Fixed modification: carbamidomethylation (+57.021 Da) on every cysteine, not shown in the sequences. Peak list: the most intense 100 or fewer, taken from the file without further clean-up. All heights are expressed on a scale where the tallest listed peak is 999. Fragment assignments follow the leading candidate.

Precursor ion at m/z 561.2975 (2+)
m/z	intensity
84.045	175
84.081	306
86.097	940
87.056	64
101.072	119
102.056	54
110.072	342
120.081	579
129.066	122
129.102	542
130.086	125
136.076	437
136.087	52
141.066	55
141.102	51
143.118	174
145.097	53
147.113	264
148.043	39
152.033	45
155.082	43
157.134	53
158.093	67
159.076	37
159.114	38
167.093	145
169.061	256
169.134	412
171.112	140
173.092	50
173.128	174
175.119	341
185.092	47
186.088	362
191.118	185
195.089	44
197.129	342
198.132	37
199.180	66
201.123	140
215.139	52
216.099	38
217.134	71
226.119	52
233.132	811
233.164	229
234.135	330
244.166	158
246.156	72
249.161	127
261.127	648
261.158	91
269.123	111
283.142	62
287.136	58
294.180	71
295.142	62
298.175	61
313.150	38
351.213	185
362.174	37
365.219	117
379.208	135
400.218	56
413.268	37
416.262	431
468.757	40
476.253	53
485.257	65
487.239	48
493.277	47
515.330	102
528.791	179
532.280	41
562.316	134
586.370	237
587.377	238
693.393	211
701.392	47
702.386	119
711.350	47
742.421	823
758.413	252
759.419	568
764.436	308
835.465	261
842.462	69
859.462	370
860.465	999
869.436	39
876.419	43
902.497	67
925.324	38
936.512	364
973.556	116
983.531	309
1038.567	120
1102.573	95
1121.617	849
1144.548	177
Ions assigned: y1 +K = 147.113 | y2 +F = 294.180 | y3 +A = 365.219 | y4 +Q = 493.277 | y6 +SL = 693.393 | y7 +A = 764.436 | y8 +A = 835.465 | y9 +T = 936.512 | y9 2+ = 468.757 | b2 +GQ = 186.088 | b3 +T = 287.136 | y1-H2O = 129.102 | y1-NH3 = 130.086 | y4-NH3 = 476.253 | b2-NH3 = 169.061 | b3-H2O = 269.123 | a2 = 158.093 | internal-ASLQ = 400.218 | Imm-Q-NH3 = 84.045 | Imm-K-NH3 = 84.081 | Imm-L/I = 86.097 | Imm-Q = 101.072 | Imm-F = 120.081
Top candidate: GQTAASLQAFK
Assignment confidence: strong
Mods: none
Molecular formula: C49H80N14O16
Precursor mass error: -6.4 ppm
Intensity explained: 28%
Bond coverage: 8 of 10
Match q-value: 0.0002
From protein: ATP synthase subunit d, mitochondrial (SMACR_01321, A0A8S8ZZT6)
Protein positions: 23-33
Precursor neutral mass: 1120.580 Da

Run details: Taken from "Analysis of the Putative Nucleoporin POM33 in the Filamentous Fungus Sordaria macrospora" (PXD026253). Sample source (organism): Sordaria macrospora. Experimental condition: material: mycelium; medium: biomalt maize medium (BMM), liquid; time: 3 days growth; extract: anti-TagRFP-T pulldown, in-gel tryptic digest. Peptides were generated by digestion with trypsin. Acquisition was done on Q Exactive HF. These are deconvoluted peaks, so an ion of higher charge, the precursor included, can appear at its 1+ m/z.